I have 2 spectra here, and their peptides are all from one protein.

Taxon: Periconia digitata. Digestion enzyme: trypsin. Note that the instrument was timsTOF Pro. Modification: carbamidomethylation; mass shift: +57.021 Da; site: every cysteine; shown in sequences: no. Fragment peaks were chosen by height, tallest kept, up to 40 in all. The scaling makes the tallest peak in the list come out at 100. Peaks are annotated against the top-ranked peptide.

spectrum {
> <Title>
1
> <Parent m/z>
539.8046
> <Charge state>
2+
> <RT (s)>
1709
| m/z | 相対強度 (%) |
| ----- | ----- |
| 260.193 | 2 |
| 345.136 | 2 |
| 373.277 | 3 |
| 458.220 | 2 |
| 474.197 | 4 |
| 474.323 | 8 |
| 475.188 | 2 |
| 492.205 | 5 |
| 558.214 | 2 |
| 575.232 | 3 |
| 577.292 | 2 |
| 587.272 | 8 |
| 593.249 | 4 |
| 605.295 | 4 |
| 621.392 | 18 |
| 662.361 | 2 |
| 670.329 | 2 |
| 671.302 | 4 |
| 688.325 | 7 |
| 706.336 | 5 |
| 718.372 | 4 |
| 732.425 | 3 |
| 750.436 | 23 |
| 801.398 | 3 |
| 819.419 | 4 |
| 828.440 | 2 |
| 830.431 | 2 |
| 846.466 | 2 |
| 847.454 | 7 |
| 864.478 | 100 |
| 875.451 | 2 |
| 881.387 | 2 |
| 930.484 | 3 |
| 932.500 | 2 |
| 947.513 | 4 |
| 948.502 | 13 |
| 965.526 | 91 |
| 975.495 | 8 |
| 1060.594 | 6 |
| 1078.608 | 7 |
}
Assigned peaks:
y2	260.193
int. TNE	345.136
y3	373.277
b4	458.220
y4	474.323
int. TNEF	492.205
a5	577.292
b5-H2O	587.272
b5	605.295
y5	621.392
b6-H2O	688.325
b6	706.336
y6-H2O	732.425
y6	750.436
b7-H2O	801.398
b7	819.419
y7-H2O	846.466
y7-NH3	847.454
y7	864.478
b8	932.500
y8-H2O	947.513
y8-NH3	948.502
y8	965.526
precursor	1078.608
Peptide call: ITNEFTLIK (prob. 99%)

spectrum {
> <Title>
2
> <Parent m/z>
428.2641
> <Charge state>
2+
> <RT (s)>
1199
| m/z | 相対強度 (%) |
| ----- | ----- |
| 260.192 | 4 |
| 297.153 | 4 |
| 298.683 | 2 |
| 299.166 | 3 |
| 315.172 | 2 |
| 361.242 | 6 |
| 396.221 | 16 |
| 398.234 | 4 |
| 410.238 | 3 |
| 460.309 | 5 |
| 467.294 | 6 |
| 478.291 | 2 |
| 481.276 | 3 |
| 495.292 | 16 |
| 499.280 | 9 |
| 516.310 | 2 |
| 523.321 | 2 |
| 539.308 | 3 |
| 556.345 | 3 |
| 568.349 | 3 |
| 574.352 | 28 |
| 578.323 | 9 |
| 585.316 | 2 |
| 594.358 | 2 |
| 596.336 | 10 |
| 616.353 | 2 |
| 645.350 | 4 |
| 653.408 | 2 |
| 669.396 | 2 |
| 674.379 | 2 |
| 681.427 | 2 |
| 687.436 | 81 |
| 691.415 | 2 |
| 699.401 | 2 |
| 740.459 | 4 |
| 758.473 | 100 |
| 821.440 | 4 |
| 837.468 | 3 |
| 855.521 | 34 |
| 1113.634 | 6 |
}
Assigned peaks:
y2	260.192
y3	361.242
b4	396.221
int. AINV	398.234
y4	460.309
a5	467.294
b5	495.292
y5-H2O	556.345
y5	574.352
b6-H2O	578.323
b6	596.336
y6	687.436
b7-H2O	691.415
y7-H2O	740.459
y7	758.473
precursor	855.521
Peptide call: PAINVTLK (prob. 99%)

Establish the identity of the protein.
Inhibitor I9 domain-containing protein (PDIGIT_LOCUS7135, A0A9W4UDA6).

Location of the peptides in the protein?
PAINVTLK (2-9), ITNEFTLIK (31-39).

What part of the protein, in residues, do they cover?
In residues: 17 of 70, or 24%.